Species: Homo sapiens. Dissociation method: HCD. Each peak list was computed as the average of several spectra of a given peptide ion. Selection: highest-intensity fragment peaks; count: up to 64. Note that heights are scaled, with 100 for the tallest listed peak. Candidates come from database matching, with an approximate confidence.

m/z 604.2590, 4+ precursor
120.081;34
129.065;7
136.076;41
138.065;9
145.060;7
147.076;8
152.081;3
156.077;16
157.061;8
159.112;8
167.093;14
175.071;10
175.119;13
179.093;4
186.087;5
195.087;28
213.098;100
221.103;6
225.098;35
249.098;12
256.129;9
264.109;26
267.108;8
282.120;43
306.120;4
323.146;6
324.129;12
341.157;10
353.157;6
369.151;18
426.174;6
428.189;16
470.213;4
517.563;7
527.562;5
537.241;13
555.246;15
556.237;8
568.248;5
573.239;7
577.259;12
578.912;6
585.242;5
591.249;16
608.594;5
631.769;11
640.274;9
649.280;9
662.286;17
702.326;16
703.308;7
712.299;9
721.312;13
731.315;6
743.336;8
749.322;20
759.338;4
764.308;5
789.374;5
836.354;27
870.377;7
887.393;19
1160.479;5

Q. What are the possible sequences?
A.
#1 SGHSSVFGQHESGSGHSSAYSQHG | 99%

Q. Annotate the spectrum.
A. y2 (213.098), y3 (341.157), y4 (428.189), y5 (591.249), y6 (662.286), y7 (749.322), y8 (836.354), y15^2+ (764.308), b2 (145.060), b3 (282.120), b4 (369.151), b6 (555.246), b7 (702.326), b8 (759.338), b9 (887.393), b11^2+ (577.259), b13^2+ (649.280), b15^2+ (721.312), b19^3+ (608.594), y2-H2O (195.087), y3-H2O (323.146), y3-NH3 (324.129), y5-H2O (573.239), y7-H2O (731.315), b3-H2O (264.109), b6-H2O (537.241), b9-NH3 (870.377), b11-H2O^2+ (568.248), b13-H2O^2+ (640.274), b15-H2O^2+ (712.299), internal SS-CO (147.076), internal SS-H2O (157.061), internal SS (175.071), internal GQ (186.087), internal HS (225.098), internal HE-H2O (249.098), internal HE (267.108), internal SQH (353.157), internal FGQH (470.213), imm F (120.081), imm Y (136.076)

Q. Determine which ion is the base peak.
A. The ion y2 gives the peak at m/z 213.098; it corresponds to the last 2 residues (HG), charge 1+.